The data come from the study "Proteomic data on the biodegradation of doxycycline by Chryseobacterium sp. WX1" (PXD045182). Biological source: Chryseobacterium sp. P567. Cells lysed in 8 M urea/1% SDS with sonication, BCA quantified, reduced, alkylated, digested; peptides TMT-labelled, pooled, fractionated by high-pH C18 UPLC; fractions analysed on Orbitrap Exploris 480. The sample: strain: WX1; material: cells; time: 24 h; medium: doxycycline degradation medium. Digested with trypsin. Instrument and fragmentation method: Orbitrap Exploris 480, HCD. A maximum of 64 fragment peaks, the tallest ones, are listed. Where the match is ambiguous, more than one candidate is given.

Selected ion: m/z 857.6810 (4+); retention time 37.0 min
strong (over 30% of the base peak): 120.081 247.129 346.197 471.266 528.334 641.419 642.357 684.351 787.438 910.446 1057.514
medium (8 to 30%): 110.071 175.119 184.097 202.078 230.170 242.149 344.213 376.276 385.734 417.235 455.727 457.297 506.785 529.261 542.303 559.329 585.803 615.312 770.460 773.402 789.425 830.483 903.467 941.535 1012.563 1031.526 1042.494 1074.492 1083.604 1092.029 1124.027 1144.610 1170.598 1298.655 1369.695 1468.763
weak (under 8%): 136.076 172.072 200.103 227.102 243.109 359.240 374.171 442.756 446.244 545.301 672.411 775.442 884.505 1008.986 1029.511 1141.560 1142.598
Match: (tmt)-QVALENGAAVVMATHDYHM(ox)IQNFPGEAIR
Estimated probability: 0.65
Alternative assignments: (tmt)-QVALENGAAVVM(ox)ATHDYHMIQNFPGEAIR - 0.35
Assigned peaks (first sequence):
110.071	imm H
120.081	imm F
136.076	imm Y
175.119	y1
200.103	internal GAA
230.170	whole tag
242.149	internal AAV
243.109	internal NGA
359.240	y3
457.297	b2
528.334	b3
545.301	y5
641.419	b4
642.357	y6
770.460	b5
789.425	y7
884.505	b6
903.467	y8
1012.563	b8
1031.526	y9
1083.604	b9
1144.610	y10